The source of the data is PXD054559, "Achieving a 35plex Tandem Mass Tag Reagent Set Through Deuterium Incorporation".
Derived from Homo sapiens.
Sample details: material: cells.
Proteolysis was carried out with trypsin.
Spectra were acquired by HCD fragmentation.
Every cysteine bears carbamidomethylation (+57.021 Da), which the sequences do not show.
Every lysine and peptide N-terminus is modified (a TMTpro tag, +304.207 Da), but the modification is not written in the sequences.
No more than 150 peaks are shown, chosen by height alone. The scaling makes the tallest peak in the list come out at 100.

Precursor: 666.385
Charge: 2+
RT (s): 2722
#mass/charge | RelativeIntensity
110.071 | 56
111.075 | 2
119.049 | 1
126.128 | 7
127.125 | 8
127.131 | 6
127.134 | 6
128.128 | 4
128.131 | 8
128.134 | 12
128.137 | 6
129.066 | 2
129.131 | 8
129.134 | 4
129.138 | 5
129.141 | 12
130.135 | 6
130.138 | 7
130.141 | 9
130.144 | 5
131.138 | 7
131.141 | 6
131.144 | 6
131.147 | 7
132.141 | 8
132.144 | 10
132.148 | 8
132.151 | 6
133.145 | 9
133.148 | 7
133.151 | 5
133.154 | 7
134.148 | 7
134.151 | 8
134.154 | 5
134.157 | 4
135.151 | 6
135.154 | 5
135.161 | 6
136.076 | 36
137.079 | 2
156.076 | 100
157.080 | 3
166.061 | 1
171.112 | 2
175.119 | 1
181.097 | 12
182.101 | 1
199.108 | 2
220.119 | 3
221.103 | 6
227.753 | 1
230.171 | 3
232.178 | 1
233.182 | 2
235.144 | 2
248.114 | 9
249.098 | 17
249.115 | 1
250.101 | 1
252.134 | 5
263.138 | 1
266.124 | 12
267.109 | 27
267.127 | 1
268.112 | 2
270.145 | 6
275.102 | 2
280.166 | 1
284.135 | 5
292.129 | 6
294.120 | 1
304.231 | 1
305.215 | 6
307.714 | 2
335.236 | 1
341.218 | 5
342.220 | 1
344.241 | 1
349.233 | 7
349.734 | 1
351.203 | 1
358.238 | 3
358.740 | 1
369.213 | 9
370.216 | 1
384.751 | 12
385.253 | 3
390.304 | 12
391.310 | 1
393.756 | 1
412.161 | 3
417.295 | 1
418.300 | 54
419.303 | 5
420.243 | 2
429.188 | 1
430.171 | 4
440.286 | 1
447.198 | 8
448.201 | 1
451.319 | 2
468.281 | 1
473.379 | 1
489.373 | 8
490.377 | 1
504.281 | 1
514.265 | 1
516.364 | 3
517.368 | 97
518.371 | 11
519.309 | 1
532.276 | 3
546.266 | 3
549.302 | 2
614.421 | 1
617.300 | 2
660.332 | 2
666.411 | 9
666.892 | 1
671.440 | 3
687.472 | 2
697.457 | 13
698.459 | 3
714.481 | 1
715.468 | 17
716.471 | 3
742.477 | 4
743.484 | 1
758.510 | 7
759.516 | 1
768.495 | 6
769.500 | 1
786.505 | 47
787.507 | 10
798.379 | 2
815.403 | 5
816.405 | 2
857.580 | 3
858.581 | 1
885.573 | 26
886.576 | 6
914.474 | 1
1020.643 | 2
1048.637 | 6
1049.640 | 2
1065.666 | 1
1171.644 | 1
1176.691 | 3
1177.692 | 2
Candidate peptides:
1) LVPTAVYQH (very strong)
Modifications: only the fixed ones; Calculated monoisotopic mass: 1330.7570 Da; Explained intensity: 88%; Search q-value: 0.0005; Protein: PH-interacting protein (PHIP, Q8WWQ0); Position in protein: 164-172; Observed mass: 1330.755 Da; Specificity: one end was not made by the enzyme
Labelled peaks: 110.071 -> immonium H, 111.075 -> immonium H+i, 126.128 -> reporter, 127.125 -> reporter, 127.131 -> reporter, 127.134 -> reporter, 128.128 -> reporter, 128.131 -> reporter, 128.134 -> reporter, 128.137 -> reporter, 129.131 -> reporter, 129.134 -> reporter, 129.138 -> reporter, 129.141 -> reporter, 130.135 -> reporter, 130.138 -> reporter, 130.141 -> reporter, 130.144 -> reporter, 131.138 -> reporter, 131.141 -> reporter, 131.144 -> reporter, 131.147 -> reporter, 132.141 -> reporter, 132.144 -> reporter, 132.148 -> reporter, 132.151 -> reporter, 133.145 -> reporter, 133.148 -> reporter, 133.151 -> reporter, 133.154 -> reporter, 134.148 -> reporter, 134.151 -> reporter, 134.154 -> reporter, 134.157 -> reporter, 135.151 -> reporter, 135.154 -> reporter, 135.161 -> reporter, 136.076 -> immonium Y, 137.079 -> immonium Y+i, 156.076 -> y1, 157.080 -> y1+i, 171.112 -> AV internal, 181.097 -> PT-H2O internal, 182.101 -> PT-H2O internal+i, 199.108 -> PT internal, 235.144 -> VY-CO internal, 252.134 -> PTA-H2O internal, 263.138 -> VY internal, 266.124 -> y2-H2O, 267.109 -> y2-NH3, 267.127 -> y2-H2O+i, 268.112 -> y2-NH3+i, 270.145 -> PTA internal, 284.135 -> y2, 292.129 -> YQ internal, 305.215 -> tag ion, 369.213 -> VPTA internal, 370.216 -> VPTA internal+i, 390.304 -> a1, 391.310 -> a1+i, 418.300 -> b1, 419.303 -> b1+i, 429.188 -> y3-H2O, 430.171 -> y3-NH3, 447.198 -> y3, 448.201 -> y3+i, 489.373 -> a2, 490.377 -> a2+i, 517.368 -> b2, 518.371 -> b2+i, 532.276 -> PTAVY internal, 546.266 -> y4, 614.421 -> b3, 617.300 -> y5, 660.332 -> PTAVYQ internal, 687.472 -> a4, 697.457 -> b4-H2O, 698.459 -> b4-H2O+i, 715.468 -> b4, 716.471 -> b4+i, 758.510 -> a5, 759.516 -> a5+i, 768.495 -> b5-H2O, 769.500 -> b5-H2O+i, 786.505 -> b5, 787.507 -> b5+i, 798.379 -> y7-NH3, 815.403 -> y7, 816.405 -> y7+i, 857.580 -> a6, 858.581 -> a6+i, 885.573 -> b6, 886.576 -> b6+i, 914.474 -> y8, 1020.643 -> a7, 1048.637 -> b7, 1049.640 -> b7+i, 1176.691 -> b8, 1177.692 -> b8+i